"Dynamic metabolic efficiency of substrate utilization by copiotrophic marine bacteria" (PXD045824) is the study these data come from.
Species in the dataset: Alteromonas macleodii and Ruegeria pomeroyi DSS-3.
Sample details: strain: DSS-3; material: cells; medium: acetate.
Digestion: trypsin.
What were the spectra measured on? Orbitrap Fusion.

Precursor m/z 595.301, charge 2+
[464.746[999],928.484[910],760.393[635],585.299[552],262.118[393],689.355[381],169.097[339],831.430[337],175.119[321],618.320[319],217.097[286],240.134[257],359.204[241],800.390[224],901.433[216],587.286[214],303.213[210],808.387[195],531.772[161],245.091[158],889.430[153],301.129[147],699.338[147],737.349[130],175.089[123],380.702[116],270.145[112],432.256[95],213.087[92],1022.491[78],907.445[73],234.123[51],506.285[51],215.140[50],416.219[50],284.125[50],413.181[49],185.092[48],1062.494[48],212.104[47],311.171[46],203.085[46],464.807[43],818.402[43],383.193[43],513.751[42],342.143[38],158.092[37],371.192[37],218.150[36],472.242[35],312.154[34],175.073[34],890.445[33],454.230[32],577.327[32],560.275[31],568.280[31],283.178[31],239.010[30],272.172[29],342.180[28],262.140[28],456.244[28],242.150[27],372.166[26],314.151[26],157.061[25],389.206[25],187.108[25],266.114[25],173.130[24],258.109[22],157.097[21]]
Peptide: FNPAAAGEEKR
Posterior probability: 0.99
Modified residues: none | Explained intensity: 57% | Cleavages seen: 8 of 10 | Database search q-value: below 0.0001 | Protein match: Cytoplasmic protein (SPO3566, Q5LMJ7) | Location: 79-89 | Species: Ruegeria pomeroyi | Measured neutral mass: 1188.587 Da
Matched peaks: 158.092 (y1-NH3) | 169.097 (int. PA) | 175.119 (y1) | 212.104 (int. NP) | 234.123 (a2) | 240.134 (int. PAA) | 245.091 (b2-NH3) | 258.109 (int. AGE) | 262.118 (b2) | 303.213 (y2) | 311.171 (int. PAAA) | 342.143 (b3-NH3) | 380.702 (y7++) | 413.181 (b4-NH3) | 416.219 (y8++) | 432.256 (y3) | 464.746 (y9++) | 618.320 (y5) | 689.355 (y6) | 760.393 (y7) | 831.430 (y8) | 928.484 (y9)
Likely also present: SSLTTNPEPSR, charge 2, m/z 594.79; its peaks: 175.073 (b2) | 359.204 (y3) | 585.299 (y5) | 699.338 (y6) | 800.390 (y7) | 901.433 (y8)